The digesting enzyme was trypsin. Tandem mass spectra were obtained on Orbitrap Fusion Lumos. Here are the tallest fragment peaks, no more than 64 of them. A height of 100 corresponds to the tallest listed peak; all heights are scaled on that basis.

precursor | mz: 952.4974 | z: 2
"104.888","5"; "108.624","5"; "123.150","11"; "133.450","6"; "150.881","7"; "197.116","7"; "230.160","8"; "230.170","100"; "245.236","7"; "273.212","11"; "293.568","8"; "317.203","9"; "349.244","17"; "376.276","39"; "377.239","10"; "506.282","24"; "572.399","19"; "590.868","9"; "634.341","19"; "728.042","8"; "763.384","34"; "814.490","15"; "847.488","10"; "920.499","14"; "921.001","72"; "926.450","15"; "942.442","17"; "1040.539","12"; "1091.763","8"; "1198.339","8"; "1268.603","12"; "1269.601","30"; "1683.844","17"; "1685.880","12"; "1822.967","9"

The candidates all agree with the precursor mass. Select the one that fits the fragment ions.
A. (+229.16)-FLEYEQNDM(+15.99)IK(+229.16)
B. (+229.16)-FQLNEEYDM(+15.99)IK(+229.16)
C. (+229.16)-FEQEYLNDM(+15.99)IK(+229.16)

The answer is C.

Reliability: 99%
Peak assignments:
mz,ion
230.170,cleaved tag
376.276,y1
763.384,b4
506.282,b2
572.399,y3-CH4SO
634.341,b3
349.244,a1
926.450,b5
920.499,parent-CH4SO²⁺
1268.603,b8
377.239,b1